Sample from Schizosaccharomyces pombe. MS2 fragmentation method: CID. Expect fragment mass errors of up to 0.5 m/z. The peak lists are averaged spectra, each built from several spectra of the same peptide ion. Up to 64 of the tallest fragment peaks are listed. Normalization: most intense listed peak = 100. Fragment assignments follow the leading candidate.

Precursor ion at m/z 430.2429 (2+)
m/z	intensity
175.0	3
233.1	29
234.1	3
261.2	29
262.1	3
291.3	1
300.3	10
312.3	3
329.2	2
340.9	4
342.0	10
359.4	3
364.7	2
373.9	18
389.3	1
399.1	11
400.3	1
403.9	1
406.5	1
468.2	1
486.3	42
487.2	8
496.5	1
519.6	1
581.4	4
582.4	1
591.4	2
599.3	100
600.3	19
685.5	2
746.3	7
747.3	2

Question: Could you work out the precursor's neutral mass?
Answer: In daltons, 858.471, from (m/z − 1.00728) × 2.

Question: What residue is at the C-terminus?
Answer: Arginine, i.e. R.

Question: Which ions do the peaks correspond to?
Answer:
- y1 +R, 175.0
- y2 +H, 312.3
- y3 +S, 399.1
- y4 +S, 486.3
- y5 +L, 599.3
- y5²⁺, 300.3
- y6 +F, 746.3
- y6²⁺, 373.9
- b2 +IF, 261.2
- y5-H2O, 581.4
- a2, 233.1
- y3 13C, 400.3
- y4 13C, 487.2
- y5-H2O 13C, 582.4
- y5 13C, 600.3
- y6 13C, 747.3

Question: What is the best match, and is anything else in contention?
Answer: IFLSSHR
Match probability: 0.99
Next best: none found

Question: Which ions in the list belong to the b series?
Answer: b2.

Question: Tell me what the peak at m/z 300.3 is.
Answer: The ion at m/z 300.3 is y5²⁺, corresponding to the last 5 residues (LSSHR), charge 2+.

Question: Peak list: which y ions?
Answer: y1, y2, y3, y4, y5 and y6.